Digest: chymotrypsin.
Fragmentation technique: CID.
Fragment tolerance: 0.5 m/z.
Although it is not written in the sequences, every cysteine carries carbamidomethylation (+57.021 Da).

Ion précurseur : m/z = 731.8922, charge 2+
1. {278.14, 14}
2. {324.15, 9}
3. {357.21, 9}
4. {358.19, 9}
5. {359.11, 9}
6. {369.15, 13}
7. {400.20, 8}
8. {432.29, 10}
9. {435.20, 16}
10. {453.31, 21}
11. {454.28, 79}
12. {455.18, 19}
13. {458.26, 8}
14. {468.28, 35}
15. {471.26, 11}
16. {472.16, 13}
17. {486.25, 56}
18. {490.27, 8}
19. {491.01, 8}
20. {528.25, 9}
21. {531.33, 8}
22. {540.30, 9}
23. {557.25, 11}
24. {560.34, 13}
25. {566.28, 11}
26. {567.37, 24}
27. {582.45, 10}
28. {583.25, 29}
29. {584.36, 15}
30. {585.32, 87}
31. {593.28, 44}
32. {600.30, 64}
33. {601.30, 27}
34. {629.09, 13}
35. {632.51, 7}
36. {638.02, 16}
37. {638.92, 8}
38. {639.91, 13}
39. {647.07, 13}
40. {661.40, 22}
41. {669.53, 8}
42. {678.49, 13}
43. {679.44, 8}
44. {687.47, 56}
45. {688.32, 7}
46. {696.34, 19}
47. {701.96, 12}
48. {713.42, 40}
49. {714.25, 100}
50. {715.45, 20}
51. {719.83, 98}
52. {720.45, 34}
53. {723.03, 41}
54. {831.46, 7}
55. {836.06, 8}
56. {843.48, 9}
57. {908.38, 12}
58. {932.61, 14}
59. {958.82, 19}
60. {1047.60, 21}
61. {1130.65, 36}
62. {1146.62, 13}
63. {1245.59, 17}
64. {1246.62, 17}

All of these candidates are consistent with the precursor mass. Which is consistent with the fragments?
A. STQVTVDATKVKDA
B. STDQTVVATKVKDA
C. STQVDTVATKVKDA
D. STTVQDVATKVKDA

C: STQVDTVATKVKDA.

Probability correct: 99%
Ions assigned:
mz,ion
432.29,y4
560.34,y5
661.40,y6
831.46,y8
932.61,y9
1047.60,y10
1146.62,y11
638.02,y12++
531.33,b5
632.51,b6
1130.65,b11
687.47,b13++
713.42,b7-H2O
723.03,precursor-H2O++